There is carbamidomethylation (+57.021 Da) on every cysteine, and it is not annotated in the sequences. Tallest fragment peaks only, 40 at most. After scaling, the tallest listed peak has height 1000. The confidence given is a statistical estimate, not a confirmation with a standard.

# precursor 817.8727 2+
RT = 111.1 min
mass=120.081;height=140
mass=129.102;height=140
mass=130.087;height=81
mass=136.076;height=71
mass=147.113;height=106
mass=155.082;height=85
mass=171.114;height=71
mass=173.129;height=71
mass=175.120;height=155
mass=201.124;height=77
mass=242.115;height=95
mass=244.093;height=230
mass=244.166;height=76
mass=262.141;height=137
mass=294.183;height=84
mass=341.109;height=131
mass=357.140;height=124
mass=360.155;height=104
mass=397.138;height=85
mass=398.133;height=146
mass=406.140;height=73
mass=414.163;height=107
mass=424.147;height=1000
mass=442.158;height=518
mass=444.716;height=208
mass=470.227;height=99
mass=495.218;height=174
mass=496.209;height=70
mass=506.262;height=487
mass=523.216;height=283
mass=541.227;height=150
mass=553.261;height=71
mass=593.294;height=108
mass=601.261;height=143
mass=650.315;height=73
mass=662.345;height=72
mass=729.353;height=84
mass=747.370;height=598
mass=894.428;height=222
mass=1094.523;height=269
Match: [Gln->pyro-Glu]-QDNTVAEFPGSPFDK
ID confidence: 99%
Formula: C73H103N17O26
Calculated mass: 1633.7260 Da
Precursor error: +3.0 ppm
Bond coverage: 9 of 14
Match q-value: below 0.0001
Source protein: Reticulon (RTN3, A0ABI8AGP9)
Protein positions: 442-456
Neutral mass: 1633.731 Da
Peaks accounted for: {"120.081": "immonium F", "129.102": "y1-H2O", "130.087": "y1-NH3", "147.113": "y1", "155.082": "internal-PG", "171.114": "internal-VA", "173.129": "internal-TV-CO", "201.124": "internal-TV", "242.115": "internal-PGS", "262.141": "y2", "341.109": "b3", "360.155": "internal-PFD", "414.163": "a4", "424.147": "b4-H2O", "442.158": "b4", "506.262": "y4", "523.216": "b5-H2O", "541.227": "b5", "593.294": "y5", "601.261": "internal-PGSPFD", "650.315": "y6", "729.353": "y7-H2O", "747.370": "y7", "1094.523": "y10"}

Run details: The sample is from Felis catus. Recorded for this sample: material: brain tissue; health: healthy. Digestion protease: trypsin. For these measurements the instrument was Q Exactive HF and fragmentation was done by HCD.